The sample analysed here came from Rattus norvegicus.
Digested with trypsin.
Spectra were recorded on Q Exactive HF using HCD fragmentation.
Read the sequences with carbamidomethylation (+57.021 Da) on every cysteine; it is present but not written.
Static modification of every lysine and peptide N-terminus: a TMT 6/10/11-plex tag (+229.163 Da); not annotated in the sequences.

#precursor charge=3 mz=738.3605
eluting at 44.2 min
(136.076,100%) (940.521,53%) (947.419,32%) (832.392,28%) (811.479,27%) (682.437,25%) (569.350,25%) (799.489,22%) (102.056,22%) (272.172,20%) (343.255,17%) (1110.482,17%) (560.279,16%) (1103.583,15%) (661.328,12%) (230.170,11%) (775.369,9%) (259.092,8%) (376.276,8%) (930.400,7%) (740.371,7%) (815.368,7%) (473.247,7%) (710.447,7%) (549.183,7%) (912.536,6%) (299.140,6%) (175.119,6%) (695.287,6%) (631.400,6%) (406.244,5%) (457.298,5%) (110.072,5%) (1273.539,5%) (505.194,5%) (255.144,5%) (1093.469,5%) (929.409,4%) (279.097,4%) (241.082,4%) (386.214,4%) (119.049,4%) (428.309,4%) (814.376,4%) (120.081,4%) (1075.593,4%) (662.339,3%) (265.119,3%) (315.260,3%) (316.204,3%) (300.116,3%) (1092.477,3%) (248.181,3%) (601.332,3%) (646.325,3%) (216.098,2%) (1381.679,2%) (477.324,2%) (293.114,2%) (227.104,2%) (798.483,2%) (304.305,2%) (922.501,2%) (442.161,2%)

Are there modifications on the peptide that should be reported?
No modification to report.

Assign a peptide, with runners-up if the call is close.
LPEIEEYYDGNTSSNPR (0.99)

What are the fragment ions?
[(102.056, "immonium E"), (136.076, "immonium Y"), (175.119, "y1"), (216.098, "NT internal"), (227.104, "PE internal"), (230.170, "tag ion"), (241.082, "EE-H2O internal"), (255.144, "y2-NH3"), (259.092, "EE internal"), (265.119, "EY-CO internal"), (272.172, "y2"), (279.097, "YD internal"), (293.114, "EY internal"), (315.260, "a1"), (343.255, "b1"), (386.214, "y3"), (442.161, "YYD internal"), (473.247, "y4"), (560.279, "y5"), (569.350, "b3"), (661.328, "y6"), (682.437, "b4"), (775.369, "y7"), (811.479, "b5"), (814.376, "y8-H2O"), (815.368, "y8-NH3"), (832.392, "y8"), (922.501, "b6-H2O"), (929.409, "y9-H2O"), (930.400, "y9-NH3"), (940.521, "b6"), (947.419, "y9"), (1075.593, "a7"), (1092.477, "y10-H2O"), (1103.583, "b7"), (1110.482, "y10"), (1273.539, "y11"), (1381.679, "b9")]

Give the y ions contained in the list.
y1, y2, y3, y4, y5, y6, y7, y8, y9, y10 and y11.

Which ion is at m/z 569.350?
At m/z 569.350 the ion is b3, which denotes the first 3 residues (LPE), charge 1+.

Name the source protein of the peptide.
RNA helicase (Ddx50, D3ZG48), residues 658 to 674 (other genes whose proteins hold it: 1).